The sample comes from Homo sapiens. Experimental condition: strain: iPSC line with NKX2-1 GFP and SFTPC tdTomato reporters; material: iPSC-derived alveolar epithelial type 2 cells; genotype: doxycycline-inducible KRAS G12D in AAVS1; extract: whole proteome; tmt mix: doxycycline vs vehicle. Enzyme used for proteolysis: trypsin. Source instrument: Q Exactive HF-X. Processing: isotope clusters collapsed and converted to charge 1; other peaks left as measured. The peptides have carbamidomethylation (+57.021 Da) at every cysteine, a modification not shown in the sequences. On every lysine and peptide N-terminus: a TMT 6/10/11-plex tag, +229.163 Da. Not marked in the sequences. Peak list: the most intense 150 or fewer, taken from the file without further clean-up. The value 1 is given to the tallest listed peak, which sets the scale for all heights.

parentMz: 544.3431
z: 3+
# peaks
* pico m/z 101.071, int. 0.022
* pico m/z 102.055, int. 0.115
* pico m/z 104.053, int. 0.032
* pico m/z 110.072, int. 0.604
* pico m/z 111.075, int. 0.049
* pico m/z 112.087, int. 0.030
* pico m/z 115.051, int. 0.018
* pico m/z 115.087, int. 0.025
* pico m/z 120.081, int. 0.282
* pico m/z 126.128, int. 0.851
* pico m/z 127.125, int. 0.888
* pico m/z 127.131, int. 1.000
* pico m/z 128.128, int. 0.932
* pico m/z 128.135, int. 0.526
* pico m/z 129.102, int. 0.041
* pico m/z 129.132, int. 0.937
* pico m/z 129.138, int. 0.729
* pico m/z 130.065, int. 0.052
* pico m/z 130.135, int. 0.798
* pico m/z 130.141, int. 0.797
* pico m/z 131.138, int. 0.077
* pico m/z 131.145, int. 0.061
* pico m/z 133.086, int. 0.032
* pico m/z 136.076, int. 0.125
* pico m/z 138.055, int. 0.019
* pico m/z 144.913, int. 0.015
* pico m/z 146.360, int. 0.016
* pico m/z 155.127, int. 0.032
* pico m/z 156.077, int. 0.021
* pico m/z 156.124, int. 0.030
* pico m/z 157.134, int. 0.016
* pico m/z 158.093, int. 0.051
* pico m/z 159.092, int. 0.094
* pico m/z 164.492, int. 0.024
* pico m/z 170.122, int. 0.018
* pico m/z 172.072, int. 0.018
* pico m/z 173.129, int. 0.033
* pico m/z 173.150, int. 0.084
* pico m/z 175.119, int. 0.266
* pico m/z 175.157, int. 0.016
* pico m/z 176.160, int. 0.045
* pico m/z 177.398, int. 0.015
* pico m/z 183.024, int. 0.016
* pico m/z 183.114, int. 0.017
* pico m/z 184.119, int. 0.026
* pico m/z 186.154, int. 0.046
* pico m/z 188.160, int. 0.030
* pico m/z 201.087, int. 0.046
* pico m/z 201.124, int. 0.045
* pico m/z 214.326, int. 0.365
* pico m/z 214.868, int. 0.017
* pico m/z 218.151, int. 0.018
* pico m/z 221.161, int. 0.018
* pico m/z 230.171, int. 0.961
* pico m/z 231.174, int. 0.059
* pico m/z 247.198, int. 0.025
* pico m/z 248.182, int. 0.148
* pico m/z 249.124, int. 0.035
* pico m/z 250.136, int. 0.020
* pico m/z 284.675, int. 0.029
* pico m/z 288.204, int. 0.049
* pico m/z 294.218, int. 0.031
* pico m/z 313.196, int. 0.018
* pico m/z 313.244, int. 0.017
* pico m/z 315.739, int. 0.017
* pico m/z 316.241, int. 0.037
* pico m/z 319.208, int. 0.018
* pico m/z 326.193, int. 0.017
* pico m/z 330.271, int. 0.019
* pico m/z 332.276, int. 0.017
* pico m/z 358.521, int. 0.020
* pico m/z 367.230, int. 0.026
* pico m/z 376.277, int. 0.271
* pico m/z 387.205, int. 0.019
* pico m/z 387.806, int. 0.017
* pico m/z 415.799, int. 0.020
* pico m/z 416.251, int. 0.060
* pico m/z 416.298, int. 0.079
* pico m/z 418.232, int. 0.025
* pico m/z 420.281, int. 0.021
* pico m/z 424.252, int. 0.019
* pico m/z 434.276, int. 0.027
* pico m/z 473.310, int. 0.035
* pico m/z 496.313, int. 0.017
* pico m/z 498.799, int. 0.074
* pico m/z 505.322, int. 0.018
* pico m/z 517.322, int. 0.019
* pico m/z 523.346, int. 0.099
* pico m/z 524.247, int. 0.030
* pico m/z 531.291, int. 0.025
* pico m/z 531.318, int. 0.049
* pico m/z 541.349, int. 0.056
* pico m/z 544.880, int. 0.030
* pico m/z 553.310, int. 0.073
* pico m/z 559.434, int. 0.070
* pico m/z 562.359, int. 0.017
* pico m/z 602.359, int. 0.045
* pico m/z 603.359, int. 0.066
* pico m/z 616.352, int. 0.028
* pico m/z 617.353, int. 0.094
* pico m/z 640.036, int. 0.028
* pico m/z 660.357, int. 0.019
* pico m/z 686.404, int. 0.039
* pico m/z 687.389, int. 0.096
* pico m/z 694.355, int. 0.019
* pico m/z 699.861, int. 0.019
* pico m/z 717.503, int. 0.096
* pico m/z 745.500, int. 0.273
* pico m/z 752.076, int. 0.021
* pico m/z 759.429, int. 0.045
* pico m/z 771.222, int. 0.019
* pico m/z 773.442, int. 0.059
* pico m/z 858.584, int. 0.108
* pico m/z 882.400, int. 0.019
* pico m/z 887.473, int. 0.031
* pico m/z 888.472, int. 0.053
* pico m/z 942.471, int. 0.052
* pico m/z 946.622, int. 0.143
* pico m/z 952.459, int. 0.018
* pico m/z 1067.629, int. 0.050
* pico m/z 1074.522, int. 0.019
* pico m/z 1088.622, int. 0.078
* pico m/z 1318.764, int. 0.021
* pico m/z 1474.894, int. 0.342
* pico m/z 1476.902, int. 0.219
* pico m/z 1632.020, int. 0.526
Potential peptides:
1. KASISYFK | near certain
Modified residues: only the fixed ones; Chemical formula: C69[13C]12H130N13[15N]3O18; Precursor mass error: +0.7 ppm; Explained intensity: 64%; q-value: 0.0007; From protein: SWI/SNF-related matrix-associated actin-dependent regulator of chromatin subfamily A containing DEAD/H box 1 (SMARCAD1, Q9H4L7); Species: Homo sapiens
Labelled peaks:
reporter ion: 127.131
cleaved tag: 230.171
reporter ion: 129.132
reporter ion: 128.128
reporter ion: 127.125
reporter ion: 126.128
reporter ion: 130.135
reporter ion: 130.141
reporter ion: 129.138
reporter ion: 128.135
Imm-F: 120.081
b3: 745.500
y1: 376.277
Imm-Y: 136.076
b4: 858.584
y2: 523.346
a3: 717.503
reporter ion: 131.138
a1: 559.434
reporter ion: 131.145
y4: 773.442
cleaved tag iso1: 231.174
y3: 686.404
b5(2+): 473.310
b1(2+): 294.218